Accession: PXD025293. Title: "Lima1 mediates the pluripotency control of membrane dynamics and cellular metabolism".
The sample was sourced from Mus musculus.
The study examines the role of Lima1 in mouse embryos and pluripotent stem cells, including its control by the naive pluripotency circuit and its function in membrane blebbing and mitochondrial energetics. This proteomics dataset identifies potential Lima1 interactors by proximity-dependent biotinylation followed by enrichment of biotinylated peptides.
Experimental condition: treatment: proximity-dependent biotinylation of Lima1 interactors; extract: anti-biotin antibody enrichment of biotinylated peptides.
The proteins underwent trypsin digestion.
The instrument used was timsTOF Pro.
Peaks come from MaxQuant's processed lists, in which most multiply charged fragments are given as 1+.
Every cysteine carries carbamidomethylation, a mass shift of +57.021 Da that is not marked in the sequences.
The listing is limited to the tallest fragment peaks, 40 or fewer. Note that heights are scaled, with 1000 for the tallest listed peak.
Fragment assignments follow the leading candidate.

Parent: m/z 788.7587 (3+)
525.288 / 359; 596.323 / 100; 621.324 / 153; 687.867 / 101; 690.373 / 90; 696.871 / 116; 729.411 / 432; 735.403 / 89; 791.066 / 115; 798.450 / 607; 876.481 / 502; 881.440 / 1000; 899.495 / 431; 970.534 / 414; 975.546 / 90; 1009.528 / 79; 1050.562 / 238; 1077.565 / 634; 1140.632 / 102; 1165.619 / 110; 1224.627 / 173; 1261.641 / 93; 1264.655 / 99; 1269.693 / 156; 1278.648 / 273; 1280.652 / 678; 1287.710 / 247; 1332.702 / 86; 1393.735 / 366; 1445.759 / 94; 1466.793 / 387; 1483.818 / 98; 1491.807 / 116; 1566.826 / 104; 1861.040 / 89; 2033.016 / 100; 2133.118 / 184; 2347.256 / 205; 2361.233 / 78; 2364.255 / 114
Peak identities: b5 (621.32) | y7 (798.45) | b7 (881.44) | y8 (899.50) | y9 (970.53) | b9 (1077.57) | y11 (1140.63) | b10 (1224.63) | y12-18 (1269.69) | y12 (1287.71) | y14 (1483.82) | b14 (1566.83) | precursor (2364.26)
Likeliest peptide: KYETVIM(ox)PVFGIATPFHIATI
Confidence: 90%
Also possible: n/a
PTMs: oxidation on M7
Chemical formula: C113H174N24O29S
Calculated mass: 2363.2599 Da
Mass error: -2.4 ppm
Share of listed intensity explained: 45%
Bonds covered: 7 of 20
Measured neutral mass: 2363.254 Da